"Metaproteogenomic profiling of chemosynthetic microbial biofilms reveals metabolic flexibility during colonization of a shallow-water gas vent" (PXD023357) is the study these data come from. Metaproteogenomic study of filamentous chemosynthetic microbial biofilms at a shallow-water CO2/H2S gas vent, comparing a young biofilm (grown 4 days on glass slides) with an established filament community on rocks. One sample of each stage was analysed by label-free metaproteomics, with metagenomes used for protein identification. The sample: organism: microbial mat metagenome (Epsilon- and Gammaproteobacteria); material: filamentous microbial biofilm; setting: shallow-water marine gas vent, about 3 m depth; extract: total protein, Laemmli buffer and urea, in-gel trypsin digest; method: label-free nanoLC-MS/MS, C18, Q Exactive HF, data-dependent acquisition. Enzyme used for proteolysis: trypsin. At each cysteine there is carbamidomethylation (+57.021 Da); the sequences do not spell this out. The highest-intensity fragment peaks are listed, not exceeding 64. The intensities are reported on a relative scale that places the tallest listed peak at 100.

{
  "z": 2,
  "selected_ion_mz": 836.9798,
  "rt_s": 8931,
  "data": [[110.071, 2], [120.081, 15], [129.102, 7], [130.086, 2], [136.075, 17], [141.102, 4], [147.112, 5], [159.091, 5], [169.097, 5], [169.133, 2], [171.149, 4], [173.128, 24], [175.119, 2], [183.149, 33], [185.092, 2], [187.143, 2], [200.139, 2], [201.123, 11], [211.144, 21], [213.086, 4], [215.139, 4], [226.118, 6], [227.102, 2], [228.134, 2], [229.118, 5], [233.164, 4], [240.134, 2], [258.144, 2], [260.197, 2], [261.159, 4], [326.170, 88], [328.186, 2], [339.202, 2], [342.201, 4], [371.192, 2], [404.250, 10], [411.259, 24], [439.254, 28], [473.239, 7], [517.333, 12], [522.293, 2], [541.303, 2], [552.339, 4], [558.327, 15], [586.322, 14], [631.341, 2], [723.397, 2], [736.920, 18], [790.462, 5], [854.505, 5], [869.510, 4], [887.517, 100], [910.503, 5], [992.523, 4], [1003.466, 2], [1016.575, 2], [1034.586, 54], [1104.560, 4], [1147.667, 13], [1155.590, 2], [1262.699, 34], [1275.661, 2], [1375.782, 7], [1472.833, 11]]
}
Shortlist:
1. TVPLDIFPSSVIGSLK, probability 0.99
Mods: none; Calculated mass: 1671.9447 Da; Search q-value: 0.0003
Ion assignments: 120.081 (F immonium) | 129.102 (y1-H2O) | 130.086 (y1-NH3) | 147.112 (y1) | 173.128 (a2) | 183.149 (internal PL-CO) | 185.092 (internal PS) | 201.123 (b2) | 211.144 (internal PL) | 229.118 (internal LD) | 233.164 (internal IF-CO) | 240.134 (internal IGS-H2O) | 258.144 (internal IGS) | 260.197 (y2) | 261.159 (internal IF) | 326.170 (internal PLD) | 342.201 (internal LDI) | 371.192 (internal PSSV) | 404.250 (y4) | 411.259 (b4) | 439.254 (internal PLDI) | 473.239 (internal DIFP) | 517.333 (y5) | 586.322 (internal PLDIF) | 736.920 (y14^2) | 790.462 (y8) | 869.510 (y9-H2O) | 887.517 (y9) | 1016.575 (y10-H2O) | 1034.586 (y10) | 1147.667 (y11) | 1262.699 (y12) | 1375.782 (y13) | 1472.833 (y14)